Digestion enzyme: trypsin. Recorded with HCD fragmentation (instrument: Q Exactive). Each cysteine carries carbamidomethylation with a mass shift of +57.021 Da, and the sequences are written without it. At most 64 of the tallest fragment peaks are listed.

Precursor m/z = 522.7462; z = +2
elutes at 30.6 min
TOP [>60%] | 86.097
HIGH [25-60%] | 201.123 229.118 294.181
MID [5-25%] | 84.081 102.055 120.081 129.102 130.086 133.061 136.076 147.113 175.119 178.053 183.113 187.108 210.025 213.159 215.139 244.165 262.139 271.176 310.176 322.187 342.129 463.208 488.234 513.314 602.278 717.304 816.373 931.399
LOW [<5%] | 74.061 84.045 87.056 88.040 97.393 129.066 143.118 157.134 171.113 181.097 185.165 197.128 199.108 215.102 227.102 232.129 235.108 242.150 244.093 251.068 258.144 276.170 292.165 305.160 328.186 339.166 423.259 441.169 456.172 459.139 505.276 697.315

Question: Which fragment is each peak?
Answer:
m/z 147.113: y1 +K
m/z 262.139: y2 +D
m/z 488.234: y4 +PE
m/z 602.278: y5 +N
m/z 717.304: y6 +D
m/z 816.373: y7 +V
m/z 931.399: y8 +D
m/z 229.118: b2 +LD
m/z 328.186: b3 +V
m/z 129.102: y1-H2O
m/z 130.086: y1-NH3
m/z 310.176: b3-H2O
m/z 201.123: a2
m/z 187.108: internal-DV-CO
m/z 199.108: internal-PE-CO
m/z 215.102: internal-DV
m/z 227.102: internal-PE
m/z 342.129: internal-PED
m/z 456.172: internal-DNPE
m/z 84.045: imm E-H2O
m/z 84.081: imm K-NH3
m/z 86.097: imm L/I
m/z 87.056: imm N
m/z 88.040: imm D
m/z 102.055: imm E

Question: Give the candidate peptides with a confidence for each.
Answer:
- LDVDNPEDK	99%

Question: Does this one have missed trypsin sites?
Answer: There are none.

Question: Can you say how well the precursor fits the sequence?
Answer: The m/z should be 522.7458 in theory, so the error is +0.7 ppm.

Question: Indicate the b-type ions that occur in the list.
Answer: b2 and b3.